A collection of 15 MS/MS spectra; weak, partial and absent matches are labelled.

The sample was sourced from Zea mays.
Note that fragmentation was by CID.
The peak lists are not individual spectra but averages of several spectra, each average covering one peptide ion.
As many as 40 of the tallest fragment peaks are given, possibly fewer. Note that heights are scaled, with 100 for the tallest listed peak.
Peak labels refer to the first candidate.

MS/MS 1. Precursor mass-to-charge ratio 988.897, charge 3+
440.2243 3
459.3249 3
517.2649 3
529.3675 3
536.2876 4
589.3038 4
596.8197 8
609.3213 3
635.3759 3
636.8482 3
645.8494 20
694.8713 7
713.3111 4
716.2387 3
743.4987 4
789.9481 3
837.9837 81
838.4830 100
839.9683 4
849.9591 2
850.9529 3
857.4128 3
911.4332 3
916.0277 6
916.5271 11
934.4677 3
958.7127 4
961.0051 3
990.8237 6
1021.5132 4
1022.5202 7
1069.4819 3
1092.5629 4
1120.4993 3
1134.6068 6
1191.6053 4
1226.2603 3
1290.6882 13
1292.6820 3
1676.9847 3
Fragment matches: 529.3675 -> y5, 743.4987 -> y7, 837.9837 -> y17 2+, 916.0277 -> y19 2+, 536.2876 -> b5, 440.2243 -> b8 2+, 1021.5132 -> b10, 1134.6068 -> b11, 1191.6053 -> b12, 1290.6882 -> b13, 645.8494 -> b13 2+, 636.8482 -> b13-H2O 2+, 838.4830 -> y17 2+ iso1, 916.5271 -> y19 2+ iso1
Sequence: VHDAILETAAIGVPPVGGGPEQLTIAVVLK [0.90]
Modifications: none
Calculated monoisotopic mass: 2963.6696 Da
Backbone bonds with an ion: 8 of 29
Residues the ladder does not order: V1-I5, L6-T8, P14-L23, T24-I25, A26-K30

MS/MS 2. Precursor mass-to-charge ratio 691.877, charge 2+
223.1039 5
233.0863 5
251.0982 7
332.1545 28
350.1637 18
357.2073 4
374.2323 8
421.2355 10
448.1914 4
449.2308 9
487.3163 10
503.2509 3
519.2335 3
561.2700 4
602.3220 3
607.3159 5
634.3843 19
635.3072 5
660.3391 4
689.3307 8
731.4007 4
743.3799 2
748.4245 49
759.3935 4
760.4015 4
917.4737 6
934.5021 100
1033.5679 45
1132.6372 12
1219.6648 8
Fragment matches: 374.2323 -> y3, 487.3163 -> y4, 634.3843 -> y5, 748.4245 -> y6, 934.5021 -> y7, 1033.5679 -> y8, 1132.6372 -> y9, 1219.6648 -> y10, 251.0982 -> b2, 350.1637 -> b3, 449.2308 -> b4, 635.3072 -> b5, 357.2073 -> y3-NH3, 731.4007 -> y6-NH3, 917.4737 -> y7-NH3, 233.0863 -> b2-H2O, 332.1545 -> b3-H2O, 223.1039 -> a2, 421.2355 -> a4, 607.3159 -> a5, 448.1914 -> WNF internal, 503.2509 -> NFLQ internal, 561.2700 -> WNFL internal
Sequence: YSVVWNFLQVK [0.99]
Modifications: none
Calculated monoisotopic mass: 1381.7394 Da
Backbone bonds with an ion: 8 of 10
Residues the ladder does not order: Q9-K11

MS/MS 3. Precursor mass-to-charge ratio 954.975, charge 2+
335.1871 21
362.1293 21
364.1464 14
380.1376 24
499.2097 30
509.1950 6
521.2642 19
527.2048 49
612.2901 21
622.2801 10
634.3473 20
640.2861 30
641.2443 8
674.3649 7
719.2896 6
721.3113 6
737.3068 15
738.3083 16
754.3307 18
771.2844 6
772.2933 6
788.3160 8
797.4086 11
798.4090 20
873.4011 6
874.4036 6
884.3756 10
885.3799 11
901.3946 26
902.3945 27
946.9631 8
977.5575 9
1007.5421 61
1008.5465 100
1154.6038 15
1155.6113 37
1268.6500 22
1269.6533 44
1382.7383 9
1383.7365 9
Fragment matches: 335.1871 -> y3, 521.2642 -> y4, 634.3473 -> y5, 797.4086 -> y6, 1007.5421 -> y8, 1154.6038 -> y9, 1269.6533 -> y10, 1382.7383 -> y11, 380.1376 -> b3, 527.2048 -> b4, 640.2861 -> b5, 902.3945 -> b7, 362.1293 -> b3-H2O, 509.1950 -> b4-H2O, 622.2801 -> b5-H2O, 737.3068 -> b6-H2O, 884.3756 -> b7-H2O, 499.2097 -> a4, 612.2901 -> a5, 364.1464 -> SEF internal, 885.3799 -> b7-H2O iso1, 1383.7365 -> y11 iso1
Sequence: YSEFIN[Deamidated]FPIYLWSTK [0.99]
Modifications: deamidation on N6
Calculated monoisotopic mass: 1907.9346 Da
Backbone bonds with an ion: 9 of 14
Residues the ladder does not order: Y1-E3, P8-I9, S13-K15

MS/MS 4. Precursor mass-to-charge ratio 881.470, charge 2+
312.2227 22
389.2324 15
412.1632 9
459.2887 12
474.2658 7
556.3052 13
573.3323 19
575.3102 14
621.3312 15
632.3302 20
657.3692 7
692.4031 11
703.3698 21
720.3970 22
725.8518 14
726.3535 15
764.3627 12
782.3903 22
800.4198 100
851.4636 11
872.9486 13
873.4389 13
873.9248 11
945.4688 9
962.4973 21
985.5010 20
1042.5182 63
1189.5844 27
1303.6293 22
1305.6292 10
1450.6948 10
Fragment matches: 389.2324 -> y3, 575.3102 -> y4, 632.3302 -> y5, 703.3698 -> y6, 800.4198 -> y7, 985.5010 -> y9, 1042.5182 -> y10, 1189.5844 -> y11, 1303.6293 -> y12, 1450.6948 -> y13, 725.8518 -> y13 2+, 782.3903 -> y14 2+, 312.2227 -> b3, 459.2887 -> b4, 573.3323 -> b5, 720.3970 -> b6, 962.4973 -> b9, 556.3052 -> b5-NH3, 945.4688 -> b9-NH3, 692.4031 -> a6, 872.9486 -> prec-NH3 2+, 474.2658 -> VIFN internal, 726.3535 -> y13 2+ iso1, 873.4389 -> prec-NH3 2+ iso1
Sequence: VVIFNFGGQPAGWELK [0.99]
Modifications: none
Calculated monoisotopic mass: 1760.9250 Da
Backbone bonds with an ion: 11 of 15
Residues the ladder does not order: G8-Q9, E14-K16

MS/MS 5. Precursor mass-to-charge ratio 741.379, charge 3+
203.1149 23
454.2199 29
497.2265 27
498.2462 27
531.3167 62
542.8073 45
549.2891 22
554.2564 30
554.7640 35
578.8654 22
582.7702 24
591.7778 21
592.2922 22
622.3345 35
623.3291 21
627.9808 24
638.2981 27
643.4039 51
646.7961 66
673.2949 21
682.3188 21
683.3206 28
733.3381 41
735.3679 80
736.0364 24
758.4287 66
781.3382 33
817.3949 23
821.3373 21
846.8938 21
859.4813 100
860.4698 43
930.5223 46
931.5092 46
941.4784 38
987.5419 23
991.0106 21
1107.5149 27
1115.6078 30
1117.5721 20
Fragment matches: 643.4039 -> y6, 758.4287 -> y7, 859.4813 -> y8, 930.5223 -> y9, 1115.6078 -> y11, 454.2199 -> b9 2+, 1107.5149 -> b11, 554.2564 -> b11 2+, 582.7702 -> b12 2+, 646.7961 -> b13 2+, 682.3188 -> b14 2+, 846.8938 -> b17 2+, 549.2891 -> y11-H2O 2+, 592.2922 -> b5-NH3, 638.2981 -> b13-NH3 2+, 781.3382 -> b16-H2O 2+, 203.1149 -> a2, 735.3679 -> prec-H2O 3+, 554.7640 -> b11 2+ iso1
Sequence: VMIHQPSGGAQ[Deamidated]GQATDIAIQAK [0.70] or VMIHQ[Deamidated]PSGGAQGQATDIAIQAK [0.20]
Too few site-determining ions to place the modification firmly.

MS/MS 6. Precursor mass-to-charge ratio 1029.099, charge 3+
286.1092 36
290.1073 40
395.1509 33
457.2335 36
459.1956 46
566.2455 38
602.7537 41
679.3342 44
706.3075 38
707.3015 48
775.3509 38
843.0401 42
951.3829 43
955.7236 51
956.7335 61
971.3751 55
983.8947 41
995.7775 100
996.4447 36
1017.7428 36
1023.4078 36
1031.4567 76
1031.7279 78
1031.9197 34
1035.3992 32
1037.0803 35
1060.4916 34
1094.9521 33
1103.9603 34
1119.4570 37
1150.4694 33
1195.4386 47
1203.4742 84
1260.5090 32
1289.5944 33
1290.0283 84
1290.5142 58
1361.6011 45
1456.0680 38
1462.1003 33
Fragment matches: 566.2455 -> y4, 679.3342 -> y5, 955.7236 -> y25 3+, 395.1509 -> b4, 1203.4742 -> b11, 707.3015 -> b13 2+, 1260.5090 -> b23 2+, 1456.0680 -> b26 2+, 290.1073 -> b3-H2O, 1195.4386 -> b22-NH3 2+, 1023.4078 -> prec-NH3 3+
Sequence: YGSSIDEEGQHPLADDADEDDFLFEDR [0.60] or something else [0.40]

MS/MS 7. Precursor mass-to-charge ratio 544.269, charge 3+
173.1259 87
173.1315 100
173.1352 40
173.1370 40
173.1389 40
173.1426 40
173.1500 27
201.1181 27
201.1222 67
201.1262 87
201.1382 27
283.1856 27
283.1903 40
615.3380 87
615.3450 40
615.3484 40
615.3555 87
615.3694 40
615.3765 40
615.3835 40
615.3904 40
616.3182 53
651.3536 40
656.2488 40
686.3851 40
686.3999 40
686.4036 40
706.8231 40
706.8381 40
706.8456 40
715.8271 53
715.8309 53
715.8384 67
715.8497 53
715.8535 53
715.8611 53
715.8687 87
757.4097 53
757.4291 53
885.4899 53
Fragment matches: 615.3450 -> y6, 686.3851 -> y7, 757.4291 -> y8, 885.4899 -> y10, 715.8384 -> y15 2+, 201.1222 -> b2, 706.8381 -> y15-H2O 2+, 173.1259 -> a2
Sequence: TVEASEEGAAAPGKGEK [0.90]
Modifications: none
Calculated monoisotopic mass: 1629.7846 Da
Backbone bonds with an ion: 5 of 16
Residues the ladder does not order: T1-V2, E3-E7, G8-A9, P12-K17

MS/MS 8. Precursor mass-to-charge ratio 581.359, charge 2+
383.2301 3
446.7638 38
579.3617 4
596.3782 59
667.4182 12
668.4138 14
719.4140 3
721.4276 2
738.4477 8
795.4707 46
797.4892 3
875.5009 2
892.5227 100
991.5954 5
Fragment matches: 596.3782 -> y5, 667.4182 -> y6, 738.4477 -> y7, 795.4707 -> y8, 892.5227 -> y9, 446.7638 -> y9 2+, 991.5954 -> y10, 383.2301 -> y3-NH3, 721.4276 -> y7-NH3, 875.5009 -> y9-NH3
Sequence: VAVPGAAPVKPR [0.99]
Modifications: none
Calculated monoisotopic mass: 1160.7030 Da
Backbone bonds with an ion: 6 of 11
Residues the ladder does not order: V1-A2, P8-R12

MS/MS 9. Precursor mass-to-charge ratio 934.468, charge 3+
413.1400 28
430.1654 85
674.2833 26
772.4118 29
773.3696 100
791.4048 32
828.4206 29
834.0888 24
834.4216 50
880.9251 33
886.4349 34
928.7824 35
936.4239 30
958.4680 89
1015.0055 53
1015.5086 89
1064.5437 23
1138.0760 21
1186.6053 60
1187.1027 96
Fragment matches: 772.4118 -> y8, 958.4680 -> y19 2+, 1015.0055 -> y20 2+, 1064.5437 -> y21 2+, 1138.0760 -> y22 2+, 1186.6053 -> y23 2+, 791.4048 -> y23 3+, 834.0888 -> y24 3+, 430.1654 -> b3, 674.2833 -> b5, 886.4349 -> b7, 413.1400 -> b3-NH3, 928.7824 -> prec-NH3 3+, 834.4216 -> y24 3+ iso1, 1015.5086 -> y20 2+ iso1, 1187.1027 -> y23 2+ iso1
Sequence: WDQPFVLGVVDPHDSLSHPAGVSDVK [0.60] or something else [0.40]

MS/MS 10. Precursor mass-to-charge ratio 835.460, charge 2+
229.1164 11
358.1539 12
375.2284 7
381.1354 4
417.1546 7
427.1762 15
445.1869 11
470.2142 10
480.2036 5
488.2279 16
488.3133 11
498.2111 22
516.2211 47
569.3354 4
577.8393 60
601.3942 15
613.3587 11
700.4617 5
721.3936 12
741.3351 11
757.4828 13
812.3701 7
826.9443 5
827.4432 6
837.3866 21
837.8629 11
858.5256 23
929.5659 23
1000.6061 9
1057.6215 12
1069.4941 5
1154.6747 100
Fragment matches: 375.2284 -> y3, 488.3133 -> y4, 601.3942 -> y5, 700.4617 -> y6, 757.4828 -> y7, 858.5256 -> y8, 929.5659 -> y9, 1000.6061 -> y10, 1057.6215 -> y11, 1154.6747 -> y12, 577.8393 -> y12 2+, 613.3587 -> y13 2+, 721.3936 -> y15 2+, 229.1164 -> b2, 358.1539 -> b3, 445.1869 -> b4, 516.2211 -> b5, 741.3351 -> b8, 812.3701 -> b9, 1069.4941 -> b12, 427.1762 -> b4-H2O, 498.2111 -> b5-H2O, 488.2279 -> a5, 826.9443 -> prec-NH3 2+, 417.1546 -> EESA internal, 827.4432 -> prec-NH3 2+ iso1
Sequence: VEESAPGAATGVILSLR [0.99]
Modifications: none
Calculated monoisotopic mass: 1668.9046 Da
Backbone bonds with an ion: 13 of 16
Residues the ladder does not order: V1-E2, S15-R17

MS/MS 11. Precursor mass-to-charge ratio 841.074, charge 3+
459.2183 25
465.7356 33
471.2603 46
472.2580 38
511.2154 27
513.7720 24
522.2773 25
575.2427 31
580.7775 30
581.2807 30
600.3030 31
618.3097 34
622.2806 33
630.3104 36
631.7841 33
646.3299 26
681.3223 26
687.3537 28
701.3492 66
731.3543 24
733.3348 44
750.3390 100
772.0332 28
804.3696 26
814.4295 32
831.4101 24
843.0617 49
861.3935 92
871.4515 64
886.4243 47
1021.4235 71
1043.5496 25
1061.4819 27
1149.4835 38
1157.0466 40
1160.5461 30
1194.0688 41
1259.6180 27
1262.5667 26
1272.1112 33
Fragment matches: 618.3097 -> y6, 733.3348 -> y7, 804.3696 -> y8, 861.3935 -> y9, 1021.4235 -> y10, 511.2154 -> y10 2+, 1149.4835 -> y11, 575.2427 -> y11 2+, 1262.5667 -> y12, 631.7841 -> y12 2+, 681.3223 -> y13 2+, 886.4243 -> y17 2+, 459.2183 -> b4, 622.2806 -> b5, 750.3390 -> b6, 1061.4819 -> b9, 1160.5461 -> b10, 1259.6180 -> b11, 600.3030 -> y6-H2O
Sequence: VMEVYQPDVVVLQC[Carbamidomethyl]GADSLAGDR [0.99]
Modifications: carbamidomethylation on C14
Calculated monoisotopic mass: 2520.1989 Da
Backbone bonds with an ion: 12 of 22
Residues the ladder does not order: V1-V4, P7-V9, S18-R23

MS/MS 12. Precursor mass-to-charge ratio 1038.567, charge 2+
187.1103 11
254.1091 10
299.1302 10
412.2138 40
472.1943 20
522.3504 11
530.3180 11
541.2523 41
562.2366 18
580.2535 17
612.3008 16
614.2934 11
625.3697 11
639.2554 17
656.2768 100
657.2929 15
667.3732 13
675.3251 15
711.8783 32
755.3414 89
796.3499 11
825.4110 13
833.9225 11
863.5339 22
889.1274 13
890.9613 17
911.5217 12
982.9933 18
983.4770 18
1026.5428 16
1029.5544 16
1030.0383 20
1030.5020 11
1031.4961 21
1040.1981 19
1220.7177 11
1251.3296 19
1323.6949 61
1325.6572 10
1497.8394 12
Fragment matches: 1220.7177 -> y12, 580.2535 -> b5, 562.2366 -> b5-H2O, 675.3251 -> b6-H2O, 1029.5544 -> prec-H2O 2+, 1030.0383 -> prec-NH3 2+
Sequence: VTDYTLYTGSLGTALLLFK [0.60] or something else [0.40]

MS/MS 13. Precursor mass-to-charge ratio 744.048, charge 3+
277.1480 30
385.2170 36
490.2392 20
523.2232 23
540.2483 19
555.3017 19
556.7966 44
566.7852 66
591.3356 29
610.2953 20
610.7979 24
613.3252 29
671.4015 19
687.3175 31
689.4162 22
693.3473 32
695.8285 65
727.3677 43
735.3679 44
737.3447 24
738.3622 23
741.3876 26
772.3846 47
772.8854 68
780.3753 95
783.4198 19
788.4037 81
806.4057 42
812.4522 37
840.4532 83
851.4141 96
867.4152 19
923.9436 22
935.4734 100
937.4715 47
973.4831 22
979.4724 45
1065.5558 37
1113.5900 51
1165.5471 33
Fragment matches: 693.3473 -> y6, 780.3753 -> y7, 851.4141 -> y8, 979.4724 -> y9, 490.2392 -> y9 2+, 1165.5471 -> y10, 695.8285 -> y12 2+, 385.2170 -> b3, 613.3252 -> b5, 727.3677 -> b7, 840.4532 -> b8, 1065.5558 -> b10, 687.3175 -> y12-NH3 2+, 812.4522 -> a8, 738.3622 -> prec-NH3 3+, 540.2483 -> PQWQ internal
Sequence: VWVLDGGLPQWQASGFNVEK [0.90]
Modifications: none
Calculated monoisotopic mass: 2229.1219 Da
Backbone bonds with an ion: 9 of 19
Residues the ladder does not order: V1-V3, L4-D5, P9-Q10, G15-K20

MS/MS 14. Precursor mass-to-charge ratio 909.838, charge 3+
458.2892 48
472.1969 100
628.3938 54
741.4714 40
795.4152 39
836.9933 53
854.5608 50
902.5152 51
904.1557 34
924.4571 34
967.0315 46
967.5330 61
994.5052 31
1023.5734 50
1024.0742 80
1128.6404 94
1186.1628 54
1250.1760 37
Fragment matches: 458.2892 -> y4, 628.3938 -> y6, 741.4714 -> y7, 854.5608 -> y8, 836.9933 -> y16 2+, 902.5152 -> y17 2+, 967.0315 -> y18 2+, 1023.5734 -> y19 2+, 1128.6404 -> y21 2+, 1250.1760 -> y23 2+, 472.1969 -> b4, 795.4152 -> b7, 924.4571 -> b8, 904.1557 -> prec-NH3 3+, 967.5330 -> y18 2+ iso1, 1024.0742 -> y19 2+ iso1
Sequence: VEENPLLEMPHLEAASILLIGPTLK [0.90]
Modifications: none
Calculated monoisotopic mass: 2726.4928 Da
Backbone bonds with an ion: 10 of 24
Residues the ladder does not order: V1-E2, E3-N4, P5-L6, P10-I17, I20-G21, P22-K25

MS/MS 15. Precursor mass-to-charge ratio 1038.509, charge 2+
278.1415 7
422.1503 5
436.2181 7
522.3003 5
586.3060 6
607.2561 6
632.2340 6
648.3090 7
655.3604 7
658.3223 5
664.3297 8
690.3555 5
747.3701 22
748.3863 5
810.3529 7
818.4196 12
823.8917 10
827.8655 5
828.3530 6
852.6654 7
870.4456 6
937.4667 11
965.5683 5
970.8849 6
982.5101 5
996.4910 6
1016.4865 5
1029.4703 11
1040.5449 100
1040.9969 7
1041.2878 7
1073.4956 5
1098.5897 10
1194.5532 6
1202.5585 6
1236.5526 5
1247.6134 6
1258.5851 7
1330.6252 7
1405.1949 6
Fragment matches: 436.2181 -> y3, 664.3297 -> y5, 1073.4956 -> y8, 1258.5851 -> y11, 422.1503 -> b3, 648.3090 -> b5, 747.3701 -> b6, 818.4196 -> b7, 1029.4703 -> prec-H2O 2+, 748.3863 -> b6 iso1
Sequence: YEELLVAGGAM[Oxidation]YVEVFNR [0.90]
Modifications: oxidation on M11
Calculated monoisotopic mass: 2075.0034 Da
Backbone bonds with an ion: 7 of 17
Residues the ladder does not order: Y1-E3, G8-A10, M11-V13, E14-V15, F16-R18